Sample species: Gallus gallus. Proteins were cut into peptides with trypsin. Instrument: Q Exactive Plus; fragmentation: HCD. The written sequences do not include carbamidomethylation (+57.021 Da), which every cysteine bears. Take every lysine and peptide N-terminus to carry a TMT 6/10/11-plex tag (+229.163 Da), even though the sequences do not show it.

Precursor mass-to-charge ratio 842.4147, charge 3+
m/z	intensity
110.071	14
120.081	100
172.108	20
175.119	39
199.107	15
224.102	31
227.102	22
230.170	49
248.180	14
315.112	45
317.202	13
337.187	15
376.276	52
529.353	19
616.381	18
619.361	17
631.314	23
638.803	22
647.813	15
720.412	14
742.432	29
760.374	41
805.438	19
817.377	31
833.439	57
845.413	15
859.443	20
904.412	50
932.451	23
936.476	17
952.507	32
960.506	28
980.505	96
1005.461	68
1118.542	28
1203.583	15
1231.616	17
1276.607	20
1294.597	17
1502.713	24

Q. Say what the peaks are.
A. 175.12 [y1] | 631.31 [y5] | 817.38 [y7] | 904.41 [y8] | 1005.46 [y9] | 1118.54 [y10] | 1231.62 [y11] | 317.20 [b1] | 529.35 [b3] | 616.38 [b4] | 833.44 [b6] | 980.51 [b7] | 1294.60 [b10] | 1276.61 [b10-H2O] | 805.44 [a6] | 952.51 [a7] | 315.11 [int. PGC] | 120.08 [Imm-F] | 230.17 [whole tag]

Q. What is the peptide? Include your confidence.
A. SVLSGCFPGCLLTSGEAEQQR
Confidence: secure

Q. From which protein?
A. G protein subunit alpha 13 (GNA13, A0A1D5PQE8), residues 9 to 29.

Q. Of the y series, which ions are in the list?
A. y1, y5, y7, y8, y9, y10 and y11.

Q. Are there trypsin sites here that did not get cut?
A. Missed cleavages: none.